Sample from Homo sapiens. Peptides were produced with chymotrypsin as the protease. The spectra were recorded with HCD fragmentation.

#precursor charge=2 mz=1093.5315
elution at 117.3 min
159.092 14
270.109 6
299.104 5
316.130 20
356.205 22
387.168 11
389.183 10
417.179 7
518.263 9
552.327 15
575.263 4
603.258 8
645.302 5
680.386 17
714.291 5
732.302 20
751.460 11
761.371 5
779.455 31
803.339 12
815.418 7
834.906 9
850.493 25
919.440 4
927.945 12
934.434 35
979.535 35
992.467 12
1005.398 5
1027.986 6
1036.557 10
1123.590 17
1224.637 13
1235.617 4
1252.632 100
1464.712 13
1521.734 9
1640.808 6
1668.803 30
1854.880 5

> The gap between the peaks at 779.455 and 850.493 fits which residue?
The gap amounts to 71.038; the matching residue is alanine (A) at residue mass 71.037.

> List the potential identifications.
RAQPVQVAEGSEPDGFWEAL
Probability correct: 0.99

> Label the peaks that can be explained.
159.092,immonium W
270.109,internal PDG
316.130,internal WE
356.205,b3
387.168,internal WEA
417.179,internal PDGF
518.263,y4
552.327,b5
603.258,internal PDGFW
680.386,b6
732.302,internal PDGFWE
751.460,a7
761.371,b15^2
779.455,b7
834.906,b16^2
850.493,b8
919.440,b17-NH3^2
927.945,b17^2
934.434,y8
979.535,b9
992.467,b18^2
1027.986,b19^2
1036.557,b10
1123.590,b11
1224.637,a12
1235.617,b12-NH3
1252.632,b12
1464.712,b14
1521.734,b15
1640.808,a16
1668.803,b16
1854.880,b17

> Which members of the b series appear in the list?
b3, b5, b6, b7, b8, b9, b10, b11, b12, b14, b15, b16, b17, b18 and b19.

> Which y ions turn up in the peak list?
y4 and y8.